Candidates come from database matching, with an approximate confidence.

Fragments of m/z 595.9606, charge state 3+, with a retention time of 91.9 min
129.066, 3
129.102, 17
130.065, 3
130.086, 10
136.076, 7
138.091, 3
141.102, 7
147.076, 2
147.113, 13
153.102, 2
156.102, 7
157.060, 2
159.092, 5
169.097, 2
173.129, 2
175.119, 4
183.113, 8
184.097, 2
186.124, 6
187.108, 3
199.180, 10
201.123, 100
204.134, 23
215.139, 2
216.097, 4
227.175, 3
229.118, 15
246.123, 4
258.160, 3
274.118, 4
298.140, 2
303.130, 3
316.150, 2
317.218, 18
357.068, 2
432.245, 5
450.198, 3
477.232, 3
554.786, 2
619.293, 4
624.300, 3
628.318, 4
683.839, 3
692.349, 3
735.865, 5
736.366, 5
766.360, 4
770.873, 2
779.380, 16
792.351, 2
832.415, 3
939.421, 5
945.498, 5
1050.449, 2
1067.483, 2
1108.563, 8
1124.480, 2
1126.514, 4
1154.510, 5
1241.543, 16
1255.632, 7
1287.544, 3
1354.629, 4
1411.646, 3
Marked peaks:
mz,ion
129.102,y(1)-18
130.086,y(1)-17
136.076,imm(Y)
147.113,y(1)
186.124,y(2)-18
187.108,y(2)-17
201.123,a(2)
204.134,y(2)
216.097,int SQ
229.118,b(2)
298.140,b(3)-18
303.130,int SSQ
316.150,b(3)
317.218,y(3)
432.245,y(4)
450.198,int SSQF
554.786,y(9)(2+)
628.318,y(10)(2+)
683.839,y(11)-17(2+)
692.349,y(11)(2+)
735.865,y(12)(2+)
736.366,y(12)(2+) iso1
770.873,y(13)-17(2+)
779.380,y(13)(2+)
832.415,y(7)
945.498,y(8)
1108.563,y(9)
1255.632,y(10)
1354.629,b(11)
Interpretation: DLSSQFYLREDDLGK (prob. 99%)
PTMs: none
Calculated monoisotopic mass: 1784.8581 Da
Precursor mass error: +1.1 ppm
Backbone bonds with an ion: 11 of 14
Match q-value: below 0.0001
Observed mass: 1784.860 Da
Likely co-fragmented peptide: LISWYDNEFGYSHR, 3+, precursor 596.28. Ions: y(1) 175.119, b(2) 227.175, y(5) 619.293, y(6) 766.360, y(9) 1124.480, y(10) 1287.544

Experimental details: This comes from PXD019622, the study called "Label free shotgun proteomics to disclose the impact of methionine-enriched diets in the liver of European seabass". The biological source of the sample is Dicentrarchus labrax. Experimental condition: material: liver; time: 85 days of feeding. Proteins were cut into peptides with trypsin. The spectra were recorded on Q Exactive.